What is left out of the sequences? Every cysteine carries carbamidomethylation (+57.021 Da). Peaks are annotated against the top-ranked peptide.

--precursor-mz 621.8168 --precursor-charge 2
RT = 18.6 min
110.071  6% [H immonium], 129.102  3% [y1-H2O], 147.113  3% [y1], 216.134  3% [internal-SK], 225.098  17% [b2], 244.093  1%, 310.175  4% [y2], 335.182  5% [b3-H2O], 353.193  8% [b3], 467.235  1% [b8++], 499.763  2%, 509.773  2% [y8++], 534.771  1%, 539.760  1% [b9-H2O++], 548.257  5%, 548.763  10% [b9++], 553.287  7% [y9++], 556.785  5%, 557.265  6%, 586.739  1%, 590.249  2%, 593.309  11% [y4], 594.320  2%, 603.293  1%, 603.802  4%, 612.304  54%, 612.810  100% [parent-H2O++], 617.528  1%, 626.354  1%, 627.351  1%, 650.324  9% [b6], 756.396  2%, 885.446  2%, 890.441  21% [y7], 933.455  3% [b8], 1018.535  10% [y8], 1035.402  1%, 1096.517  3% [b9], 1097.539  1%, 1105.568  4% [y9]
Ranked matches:
1) HSKPAEPWYK, probability 99%
PTMs: none | Chemical formula: C59H83N15O15 | Calculated mass: 1241.6193 Da | Precursor mass error: -0.2 ppm | Backbone bonds with an ion: 6 of 9 | Observed mass: 1241.619 Da

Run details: Conditions of this sample: run type: standard. Dissociation method: HCD. The peptides are synthetic standards.